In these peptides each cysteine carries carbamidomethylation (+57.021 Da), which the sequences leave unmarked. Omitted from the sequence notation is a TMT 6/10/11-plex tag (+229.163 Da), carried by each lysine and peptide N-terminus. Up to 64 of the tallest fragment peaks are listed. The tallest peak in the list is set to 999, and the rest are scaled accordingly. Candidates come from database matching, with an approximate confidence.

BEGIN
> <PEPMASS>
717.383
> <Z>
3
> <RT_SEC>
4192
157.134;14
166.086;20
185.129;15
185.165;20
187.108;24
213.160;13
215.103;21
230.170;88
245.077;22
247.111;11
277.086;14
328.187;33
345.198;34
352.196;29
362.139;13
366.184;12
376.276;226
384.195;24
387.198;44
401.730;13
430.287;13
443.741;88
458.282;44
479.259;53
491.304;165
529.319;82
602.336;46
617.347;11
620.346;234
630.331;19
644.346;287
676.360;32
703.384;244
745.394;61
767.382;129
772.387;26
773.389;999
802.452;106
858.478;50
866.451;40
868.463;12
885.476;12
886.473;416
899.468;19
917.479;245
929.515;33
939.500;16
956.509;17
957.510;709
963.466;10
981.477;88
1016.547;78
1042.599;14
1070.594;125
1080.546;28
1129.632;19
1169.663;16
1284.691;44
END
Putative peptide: DLADELALVDVM[+15.9949]EDK 99%
Modifications: oxidation on M12; Formula: C87[13C]8H158N18[15N]2O33S; Monoisotopic mass: 2149.1230 Da; Intensity explained: 93%; Backbone bonds with an ion: 14 of 14; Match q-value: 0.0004; Source protein: L-lactate dehydrogenase A chain (Ldha, P06151); Taxon: Mus musculus
Annotation: 157.134 is internal-LA-CO | 185.129 is internal-LA | 185.165 is internal-LV-CO | 187.108 is internal-VD-CO | 213.160 is internal-LV | 215.103 is internal-VD | 230.170 is tag ion | 245.077 is internal-DE | 247.111 is internal-VM[+15.9949] | 277.086 is internal-M[+15.9949]E | 328.187 is internal-LVD | 345.198 is b1 | 352.196 is y4-CH4SO 2+ | 362.139 is internal-DVM[+15.9949] | 376.276 is y1 | 384.195 is y4 2+ | 430.287 is a2 | 458.282 is b2 | 491.304 is y2 | 529.319 is b3 | 602.336 is y3-H2O | 620.346 is y3 | 644.346 is b4 | 703.384 is y4-CH4SO | 745.394 is y11-NH3 2+ | 767.382 is y4 | 773.389 is b5 | 802.452 is y5-CH4SO | 858.478 is a6 | 866.451 is y5 | 868.463 is b6-H2O | 886.473 is b6 | 917.479 is y6-CH4SO | 929.515 is a7 | 939.500 is b7-H2O | 957.510 is b7 | 963.466 is y6-H2O | 981.477 is y6 | 1016.547 is y7-CH4SO | 1042.599 is a8 | 1070.594 is b8 | 1080.546 is y7 | 1129.632 is y8-CH4SO | 1169.663 is b9 | 1284.691 is b10

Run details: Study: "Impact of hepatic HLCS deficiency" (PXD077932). Taxon: Mus musculus. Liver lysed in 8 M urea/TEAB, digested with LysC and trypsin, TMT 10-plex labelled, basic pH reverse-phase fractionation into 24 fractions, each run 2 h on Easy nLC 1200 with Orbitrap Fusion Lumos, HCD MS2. Conditions of this sample: run type: fraction series; material: liver; genotype: Hlcs floxed; time: 24 h fasted; tmt mix: eGFP-injected control and iCre-injected Hlcs liver knockout; fraction: 19. The protein sample was treated with trypsin for digestion. Fragmentation: HCD; instrument: Orbitrap Fusion Lumos.